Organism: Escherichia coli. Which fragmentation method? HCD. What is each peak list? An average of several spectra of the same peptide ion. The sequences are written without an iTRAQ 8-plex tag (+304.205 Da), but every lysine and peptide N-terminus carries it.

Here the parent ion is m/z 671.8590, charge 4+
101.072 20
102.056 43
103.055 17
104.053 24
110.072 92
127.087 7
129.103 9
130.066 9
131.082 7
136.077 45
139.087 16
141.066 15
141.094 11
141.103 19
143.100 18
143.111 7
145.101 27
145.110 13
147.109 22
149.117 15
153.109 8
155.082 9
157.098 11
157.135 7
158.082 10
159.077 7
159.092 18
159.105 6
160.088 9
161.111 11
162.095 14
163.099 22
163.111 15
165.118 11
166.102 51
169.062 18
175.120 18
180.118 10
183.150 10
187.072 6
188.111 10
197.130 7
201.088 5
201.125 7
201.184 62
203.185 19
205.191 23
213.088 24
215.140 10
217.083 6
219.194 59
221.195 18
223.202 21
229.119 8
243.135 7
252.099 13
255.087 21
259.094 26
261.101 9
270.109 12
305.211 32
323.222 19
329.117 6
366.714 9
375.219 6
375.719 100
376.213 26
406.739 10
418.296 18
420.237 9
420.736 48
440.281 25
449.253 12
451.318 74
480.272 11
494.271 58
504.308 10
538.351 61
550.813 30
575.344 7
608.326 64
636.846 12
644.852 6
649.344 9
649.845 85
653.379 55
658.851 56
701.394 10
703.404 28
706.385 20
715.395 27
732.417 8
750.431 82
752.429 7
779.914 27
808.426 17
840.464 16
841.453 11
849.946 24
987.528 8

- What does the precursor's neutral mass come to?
  The m/z less the proton mass (1.00728), all multiplied by 4, is 2683.407 Da.

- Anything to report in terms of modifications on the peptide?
  Yes, the peptide bears deamidation on N17.

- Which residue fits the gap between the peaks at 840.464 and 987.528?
  The gap is 147.064, which matches phenylalanine (F), residue mass 147.068.

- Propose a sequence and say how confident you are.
  AQAQHFIDTLEGTAFPN(deam)SK
Confidence: 0.99

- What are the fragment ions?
  immonium Q (101.072); immonium E (102.056); immonium H (110.072); int GT-28 (131.082); int GT-18 (141.066); int GT (159.077); int EG-18 (169.062); int EG (187.072); int TL-18 (197.130); int ID-28 (201.125); int PN(deam) (213.088); int TL (215.140); int DT (217.083); int ID (229.119); int LE (243.135); cleaved tag (305.211); y4-18^2 (366.714); y4^2 (375.719); b5^2 (420.736); y5^2 (449.253); y1 (451.318); b6^2 (494.271); b2 (504.308); y2 (538.351); b7^2 (550.813); b3 (575.344); b8^2 (608.326); b9-18^2 (649.845); y3 (653.379); b9^2 (658.851); b4 (703.404); b10-18^2 (706.385); b10^2 (715.395); y4-18 (732.417); y4 (750.431); b11^2 (779.914); b12^2 (808.426); b5 (840.464); b13-18^2 (849.946); b6 (987.528)

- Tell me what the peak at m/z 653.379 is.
  It is y3 at m/z 653.379: the last 3 residues (NSK), charge 1+.

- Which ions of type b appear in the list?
  b2, b3, b4, b5, b6, b7, b8, b9, b10, b11 and b12.

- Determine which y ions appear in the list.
  y1, y2, y3, y4 and y5.